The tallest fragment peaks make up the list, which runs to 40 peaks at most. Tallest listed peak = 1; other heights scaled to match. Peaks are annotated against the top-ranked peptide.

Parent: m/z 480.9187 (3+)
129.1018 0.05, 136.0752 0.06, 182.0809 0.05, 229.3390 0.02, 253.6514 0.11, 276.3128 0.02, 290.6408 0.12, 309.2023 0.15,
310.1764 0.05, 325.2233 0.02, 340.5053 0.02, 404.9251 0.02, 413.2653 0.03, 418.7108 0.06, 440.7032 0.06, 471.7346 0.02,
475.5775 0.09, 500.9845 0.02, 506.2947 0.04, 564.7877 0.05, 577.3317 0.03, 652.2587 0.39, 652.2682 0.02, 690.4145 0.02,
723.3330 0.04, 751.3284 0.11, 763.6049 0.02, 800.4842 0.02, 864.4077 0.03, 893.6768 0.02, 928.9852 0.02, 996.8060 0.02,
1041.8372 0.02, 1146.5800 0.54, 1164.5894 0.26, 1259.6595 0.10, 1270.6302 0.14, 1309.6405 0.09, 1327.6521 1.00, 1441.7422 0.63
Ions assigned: 182.08 = y1 +Y, 310.18 = y2 +K, 506.29 = y4 +PV, 253.65 = y4(2+), 577.33 = y5 +A, 690.41 = y6 +L, 471.73 = y8(2+) +D[Cation:Ca]V, 1270.63 = y11 +SQL, 1327.65 = y12 +G, 652.26 = b6, 751.33 = b7 +V, 864.41 = b8 +L, 1259.66 = b12, 1309.64 = y12-H2O, 723.33 = a7, 325.22 = internal-PVK, 136.08 = imm. Y
Proposed peptides:
  LGSQLDVLAPVKY + a calcium ion in place of two protons (+37.947 Da) (site open) 0.90

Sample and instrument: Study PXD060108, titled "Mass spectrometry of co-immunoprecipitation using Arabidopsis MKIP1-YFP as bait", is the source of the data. The sample is from Arabidopsis thaliana. Protease for the digest: trypsin. MS used: Q Exactive. Charge deconvolution was applied to those fragments whose charge was readable.